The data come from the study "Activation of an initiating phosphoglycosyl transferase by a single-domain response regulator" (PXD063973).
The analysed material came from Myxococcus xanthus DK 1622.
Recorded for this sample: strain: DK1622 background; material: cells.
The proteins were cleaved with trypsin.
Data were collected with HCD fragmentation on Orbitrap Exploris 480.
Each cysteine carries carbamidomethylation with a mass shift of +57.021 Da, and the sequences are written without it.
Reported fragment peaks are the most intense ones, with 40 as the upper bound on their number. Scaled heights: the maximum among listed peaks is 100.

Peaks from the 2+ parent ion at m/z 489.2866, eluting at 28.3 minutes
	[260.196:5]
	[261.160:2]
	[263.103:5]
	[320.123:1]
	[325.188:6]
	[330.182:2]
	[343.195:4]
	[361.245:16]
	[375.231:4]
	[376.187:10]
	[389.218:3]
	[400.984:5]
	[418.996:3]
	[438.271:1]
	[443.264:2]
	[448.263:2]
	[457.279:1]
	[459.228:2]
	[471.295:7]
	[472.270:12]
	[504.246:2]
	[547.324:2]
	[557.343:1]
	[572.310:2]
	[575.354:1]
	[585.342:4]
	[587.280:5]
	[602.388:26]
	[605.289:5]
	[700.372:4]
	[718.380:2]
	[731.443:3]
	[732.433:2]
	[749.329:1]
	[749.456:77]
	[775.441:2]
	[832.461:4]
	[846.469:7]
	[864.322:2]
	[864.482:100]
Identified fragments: 260.196 y2, 261.160 FL internal, 263.103 DF internal, 325.188 LQT-H2O internal, 343.195 LQT internal, 361.245 y3, 375.231 y6²⁺, 376.187 b3, 389.218 FLQ internal, 471.295 y4-H2O, 504.246 DFLQ internal, 602.388 y5, 700.372 b6-H2O, 718.380 b6, 731.443 y6-H2O, 732.433 y6-NH3, 749.456 y6, 846.469 y7-H2O, 864.482 y7
Possible peptides:
#1 IDFLQTIK - 99%
Mods: none | Elemental formula: C46H76N10O13 | Monoisotopic mass: 976.5593 Da | Mass error: -0.7 ppm | Bonds covered: 5 of 7 | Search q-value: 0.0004 | Protein: enoyl-CoA hydratase (fadJ, Q1D1F2) | Residues: 77-84